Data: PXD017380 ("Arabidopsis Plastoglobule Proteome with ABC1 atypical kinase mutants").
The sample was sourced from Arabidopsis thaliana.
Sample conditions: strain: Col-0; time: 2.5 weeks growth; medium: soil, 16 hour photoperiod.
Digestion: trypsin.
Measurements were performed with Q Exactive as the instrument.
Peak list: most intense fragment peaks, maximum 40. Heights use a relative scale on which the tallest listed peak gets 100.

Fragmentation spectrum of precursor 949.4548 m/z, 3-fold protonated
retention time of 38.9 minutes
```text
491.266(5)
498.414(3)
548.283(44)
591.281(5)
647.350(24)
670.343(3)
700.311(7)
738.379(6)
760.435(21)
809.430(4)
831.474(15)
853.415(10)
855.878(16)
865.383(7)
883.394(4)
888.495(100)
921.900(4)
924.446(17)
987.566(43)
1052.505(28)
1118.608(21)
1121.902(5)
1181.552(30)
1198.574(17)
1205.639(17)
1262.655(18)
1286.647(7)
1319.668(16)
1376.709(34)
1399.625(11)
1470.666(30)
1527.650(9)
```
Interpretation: DAVTHLTDAQEW[+31.9898]AGGGSMVGALVGSTQR 0.90
Elemental formula: C118H188N36O44S; Calculated monoisotopic mass: 2845.3301 Da; Precursor error: +4.4 ppm; Cleavages seen: 18 of 27; Neutral mass: 2845.343 Da; Residues the ladder does not order: D1-T7, S25-R28
Ions assigned: 491.266 -> y4, 548.283 -> y5, 591.281 -> b11++, 647.350 -> y6, 700.311 -> b12++, 738.379 -> b7, 760.435 -> y7, 831.474 -> y8, 853.415 -> b8, 855.878 -> b17-H2O++, 888.495 -> y9, 921.900 -> b18-NH3++, 924.446 -> b9, 987.566 -> y10, 1052.505 -> b10, 1118.608 -> y11, 1181.552 -> b11, 1205.639 -> y12, 1262.655 -> y13, 1319.668 -> y14, 1376.709 -> y15, 1399.625 -> b12, 1470.666 -> b13